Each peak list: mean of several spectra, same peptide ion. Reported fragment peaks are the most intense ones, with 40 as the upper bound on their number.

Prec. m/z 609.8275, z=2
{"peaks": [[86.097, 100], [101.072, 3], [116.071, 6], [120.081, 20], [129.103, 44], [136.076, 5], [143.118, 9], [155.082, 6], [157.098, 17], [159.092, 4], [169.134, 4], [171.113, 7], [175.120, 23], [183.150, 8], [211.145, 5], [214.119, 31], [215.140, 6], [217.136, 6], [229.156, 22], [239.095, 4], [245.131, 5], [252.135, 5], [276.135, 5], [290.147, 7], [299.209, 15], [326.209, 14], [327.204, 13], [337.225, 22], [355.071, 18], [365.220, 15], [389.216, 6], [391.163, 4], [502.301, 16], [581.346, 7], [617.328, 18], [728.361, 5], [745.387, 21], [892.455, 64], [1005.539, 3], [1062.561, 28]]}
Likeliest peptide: (+43.01)-IGIFQDLVDR
Confidence: very strong
Modified residues: carbamylation on the N-terminus
Formula: C54H87N15O17
Bond coverage: 9 of 9
Protein's organism: Escherichia coli
Residues the ladder does not order: none
Annotated peaks: 86.097 Imm-L/I | 101.072 Imm-Q | 120.081 Imm-F | 129.103 a1 | 143.118 int GI-CO | 157.098 b1 | 171.113 int GI | 175.120 y1 | 214.119 b2 | 276.135 int FQ | 290.147 y2 | 299.209 a3 | 327.204 b3 | 389.216 y3 | 391.163 int FQD | 502.301 y4 | 617.328 y5 | 728.361 y6-NH3 | 745.387 y6 | 892.455 y7 | 1005.539 y8 | 1062.561 y9

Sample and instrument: The sample originates from Escherichia coli. The data were collected using HCD fragmentation.